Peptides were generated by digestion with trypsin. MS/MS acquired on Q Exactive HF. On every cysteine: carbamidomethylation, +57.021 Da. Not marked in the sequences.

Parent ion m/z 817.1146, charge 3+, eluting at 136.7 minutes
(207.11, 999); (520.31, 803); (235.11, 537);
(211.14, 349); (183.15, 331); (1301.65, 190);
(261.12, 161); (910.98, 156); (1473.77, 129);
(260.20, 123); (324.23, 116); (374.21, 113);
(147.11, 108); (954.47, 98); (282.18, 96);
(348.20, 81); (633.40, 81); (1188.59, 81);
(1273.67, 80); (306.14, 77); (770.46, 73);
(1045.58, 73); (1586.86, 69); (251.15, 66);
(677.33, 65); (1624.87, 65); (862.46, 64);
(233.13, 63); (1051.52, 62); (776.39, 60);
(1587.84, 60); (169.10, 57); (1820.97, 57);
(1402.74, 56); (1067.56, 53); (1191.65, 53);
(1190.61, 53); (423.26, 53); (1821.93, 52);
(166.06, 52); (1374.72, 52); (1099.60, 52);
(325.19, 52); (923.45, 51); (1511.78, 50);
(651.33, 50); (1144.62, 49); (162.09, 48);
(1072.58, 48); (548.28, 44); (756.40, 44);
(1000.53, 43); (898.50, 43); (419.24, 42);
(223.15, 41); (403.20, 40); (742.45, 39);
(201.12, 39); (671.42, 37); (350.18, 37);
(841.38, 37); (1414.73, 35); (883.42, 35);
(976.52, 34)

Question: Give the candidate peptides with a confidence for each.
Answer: SFAPILPHLAEEVFQHIPYIK
Confidence: very strong

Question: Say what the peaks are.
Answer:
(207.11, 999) a2; (520.31, 803) y4; (235.11, 537) b2;
(211.14, 349) internal-PI; (183.15, 331) internal-PI-CO; (1301.65, 190) ?;
(261.12, 161) internal-PY; (910.98, 156) y15++; (1473.77, 129) y12;
(260.20, 123) y2; (324.23, 116) internal-PIL; (374.21, 113) internal-IPY;
(147.11, 108) y1; (954.47, 98) ?; (282.18, 96) internal-API;
(348.20, 81) internal-LPH; (633.40, 81) y5; (1188.59, 81) ?;
(1273.67, 80) ?; (306.14, 77) b3; (770.46, 73) y6;
(1045.58, 73) y8; (1586.86, 69) y13; (251.15, 66) internal-HL;
(677.33, 65) internal-PHLAEE; (1624.87, 65) ?; (862.46, 64) y14++;
(233.13, 63) internal-PY-CO; (1051.52, 62) ?; (776.39, 60) ?;
(1587.84, 60) ?; (169.10, 57) internal-AP; (1820.97, 57) y15;
(1402.74, 56) y11; (1067.56, 53) ?; (1191.65, 53) ?;
(1190.61, 53) ?; (423.26, 53) y3; (1821.93, 52) ?;
(166.06, 52) ?; (1374.72, 52) ?; (1099.60, 52) y19-NH3++;
(325.19, 52) ?; (923.45, 51) ?; (1511.78, 50) ?;
(651.33, 50) ?; (1144.62, 49) ?; (162.09, 48) ?;
(1072.58, 48) y18++; (548.28, 44) internal-PHLAE; (756.40, 44) ?;
(1000.53, 43) ?; (898.50, 43) y7; (419.24, 42) internal-PHLA;
(223.15, 41) internal-HL-CO; (403.20, 40) b4; (742.45, 39) ?;
(201.12, 39) ?; (671.42, 37) internal-PILPHL; (350.18, 37) ?;
(841.38, 37) ?; (1414.73, 35) ?; (883.42, 35) ?;
(976.52, 34) ?